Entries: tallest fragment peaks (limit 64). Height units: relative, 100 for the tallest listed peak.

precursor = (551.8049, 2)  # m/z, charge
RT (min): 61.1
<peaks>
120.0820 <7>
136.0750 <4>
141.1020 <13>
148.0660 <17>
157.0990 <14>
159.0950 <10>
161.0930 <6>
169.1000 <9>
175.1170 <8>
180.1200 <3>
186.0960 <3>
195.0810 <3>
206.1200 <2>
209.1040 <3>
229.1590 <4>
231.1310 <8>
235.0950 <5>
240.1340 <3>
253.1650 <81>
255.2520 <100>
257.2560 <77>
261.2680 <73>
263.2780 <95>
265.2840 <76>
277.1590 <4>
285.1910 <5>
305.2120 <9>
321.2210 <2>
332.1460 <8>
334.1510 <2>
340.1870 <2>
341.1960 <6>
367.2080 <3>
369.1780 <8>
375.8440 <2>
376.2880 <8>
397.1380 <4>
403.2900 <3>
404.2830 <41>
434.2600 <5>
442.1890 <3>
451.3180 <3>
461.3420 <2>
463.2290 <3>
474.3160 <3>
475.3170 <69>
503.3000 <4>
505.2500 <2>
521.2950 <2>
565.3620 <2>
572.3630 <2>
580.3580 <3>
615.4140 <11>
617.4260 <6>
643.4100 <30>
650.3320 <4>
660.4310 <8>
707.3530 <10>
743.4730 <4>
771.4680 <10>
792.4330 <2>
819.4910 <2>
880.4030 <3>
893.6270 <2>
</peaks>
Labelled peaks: y(2) +SE at 235.10, y(3) +P at 332.15, b(1) +[+304.2071]-V at 404.28, b(2) +A at 475.32, b(4) +PA at 643.41, b(5) +Q at 771.47, y(4)-H2O at 442.19, a(1) at 376.29, a(4) at 615.41, a(5) at 743.47, intact tag at 305.21
Call: [+304.2071]-VAPAQPSE
Confidence in the match: confident, 99%
Mods: a TMTpro tag on the N-terminus; Monoisotopic mass: 1101.5991 Da; Mass error: -3.5 ppm; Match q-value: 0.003; Protein match: Eukaryotic translation initiation factor 4B (Eif4b, G3IH96); Peptide ends: one end was not made by the enzyme; Order taken from the database: P3-A4, S7-E8

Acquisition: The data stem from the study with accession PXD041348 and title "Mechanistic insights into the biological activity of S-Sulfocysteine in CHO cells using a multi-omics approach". Taxonomy: Cricetulus griseus. The sample: run type: fraction series; strain: CHO-K1 GS; material: cells; extract: tryptic peptides, high pH reversed-phase fraction; fraction: fraction 1. Digestion of the proteins employed trypsin. MS used: timsTOF Pro.